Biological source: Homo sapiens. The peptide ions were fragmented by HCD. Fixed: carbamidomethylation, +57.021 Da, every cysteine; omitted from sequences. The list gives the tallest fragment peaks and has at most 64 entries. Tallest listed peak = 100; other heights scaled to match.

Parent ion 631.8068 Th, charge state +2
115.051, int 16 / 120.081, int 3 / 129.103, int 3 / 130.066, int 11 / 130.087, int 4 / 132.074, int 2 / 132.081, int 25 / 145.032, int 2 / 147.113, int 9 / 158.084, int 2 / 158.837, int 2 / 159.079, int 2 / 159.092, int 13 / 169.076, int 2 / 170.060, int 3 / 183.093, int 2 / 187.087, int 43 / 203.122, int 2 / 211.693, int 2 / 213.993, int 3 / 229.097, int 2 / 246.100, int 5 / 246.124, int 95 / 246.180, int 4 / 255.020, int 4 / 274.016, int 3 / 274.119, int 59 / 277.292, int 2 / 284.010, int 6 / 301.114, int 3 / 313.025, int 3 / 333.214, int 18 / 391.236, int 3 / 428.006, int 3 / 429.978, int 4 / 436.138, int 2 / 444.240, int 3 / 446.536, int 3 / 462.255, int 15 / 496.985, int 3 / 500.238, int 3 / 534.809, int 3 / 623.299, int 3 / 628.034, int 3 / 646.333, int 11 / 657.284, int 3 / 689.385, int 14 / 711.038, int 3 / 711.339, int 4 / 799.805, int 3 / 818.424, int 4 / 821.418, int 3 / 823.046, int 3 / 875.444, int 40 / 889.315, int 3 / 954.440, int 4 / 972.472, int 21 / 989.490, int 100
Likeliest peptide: SWNGENIESVK, probability 0.99
Explained intensity: 66%
Source protein: Aurora kinase A- and ninein-interacting protein (AUNIP, Q9H7T9)
Organism: Homo sapiens
Precursor neutral mass: 1261.599 Da
Order not shown by the fragments: S1-W2, N6-I7
Identified fragments: 129.103 [y1-H2O]; 130.087 [y1-NH3]; 147.113 [y1]; 159.092 [Imm-W]; 246.124 [a2]; 246.180 [y2]; 274.119 [b2]; 301.114 [internal NGE]; 333.214 [y3]; 444.240 [y4-H2O]; 462.255 [y4]; 623.299 [precursor-NH3^2]; 689.385 [y6]; 818.424 [y7]; 875.444 [y8]; 972.472 [y9-NH3]; 989.490 [y9]